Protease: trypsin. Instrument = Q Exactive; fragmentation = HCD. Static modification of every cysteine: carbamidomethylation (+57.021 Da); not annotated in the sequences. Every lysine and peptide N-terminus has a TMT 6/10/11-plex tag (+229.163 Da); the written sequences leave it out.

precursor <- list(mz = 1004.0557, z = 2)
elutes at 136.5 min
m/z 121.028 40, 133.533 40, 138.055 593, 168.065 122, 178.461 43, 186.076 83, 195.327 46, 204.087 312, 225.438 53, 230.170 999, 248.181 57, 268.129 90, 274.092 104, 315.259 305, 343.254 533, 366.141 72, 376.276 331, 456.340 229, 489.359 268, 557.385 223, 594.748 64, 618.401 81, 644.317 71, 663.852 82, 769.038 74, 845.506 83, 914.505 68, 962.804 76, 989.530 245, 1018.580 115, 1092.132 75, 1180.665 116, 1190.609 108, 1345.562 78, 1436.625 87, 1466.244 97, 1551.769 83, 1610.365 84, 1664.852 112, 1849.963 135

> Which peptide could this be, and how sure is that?
ILTTSEDSNAQEIK (confidence 99%)

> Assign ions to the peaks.
whole tag (230.170), a1 (315.259), b1 (343.254), y1 (376.276), b2 (456.340), y2 (489.359), b3 (557.385), y3 (618.401), y6-NH3 (914.505), b7 (989.530), y7 (1018.580), b9 (1190.609), y12 (1551.769), y13 (1664.852)

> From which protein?
Lipid droplet-associated hydrolase (LDAH, Q9H6V9), residues 94 to 107.

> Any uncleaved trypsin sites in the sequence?
No site was missed.

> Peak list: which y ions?
y1, y2, y3, y7, y12 and y13.